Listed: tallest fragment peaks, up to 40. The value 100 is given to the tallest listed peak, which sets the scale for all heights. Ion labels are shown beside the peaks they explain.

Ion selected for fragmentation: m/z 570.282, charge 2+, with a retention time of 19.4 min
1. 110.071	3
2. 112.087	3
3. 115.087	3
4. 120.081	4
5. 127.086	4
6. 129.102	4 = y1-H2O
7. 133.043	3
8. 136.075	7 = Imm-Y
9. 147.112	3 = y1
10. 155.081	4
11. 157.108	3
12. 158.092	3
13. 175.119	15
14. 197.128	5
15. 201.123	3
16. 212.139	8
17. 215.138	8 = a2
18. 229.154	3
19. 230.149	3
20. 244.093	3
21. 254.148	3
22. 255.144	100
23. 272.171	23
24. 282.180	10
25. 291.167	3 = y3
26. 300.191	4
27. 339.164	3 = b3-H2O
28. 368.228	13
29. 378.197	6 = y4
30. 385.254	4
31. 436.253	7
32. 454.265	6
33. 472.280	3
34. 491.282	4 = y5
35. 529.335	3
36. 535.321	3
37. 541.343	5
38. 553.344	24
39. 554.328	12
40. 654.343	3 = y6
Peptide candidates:
  ELNEYLSSGK [probable]
Mods: none | Formula: C49H78N12O19 | Share of listed intensity explained: 13% | Backbone bonds with an ion: 5 of 9 | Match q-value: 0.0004 | Order not fixed by the main ion series: E1-E4, S8-G9

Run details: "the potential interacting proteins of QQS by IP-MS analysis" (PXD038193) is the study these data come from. organism=Arabidopsis thaliana. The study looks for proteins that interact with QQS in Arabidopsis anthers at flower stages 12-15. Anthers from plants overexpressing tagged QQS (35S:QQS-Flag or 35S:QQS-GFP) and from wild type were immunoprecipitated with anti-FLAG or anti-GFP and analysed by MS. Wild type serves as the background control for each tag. Experimental condition: material: anthers; time: flower stage 12-15; genotype: wild type; extract: anti-FLAG immunoprecipitation. Cleaved with trypsin. Spectra were recorded on LTQ using HCD fragmentation.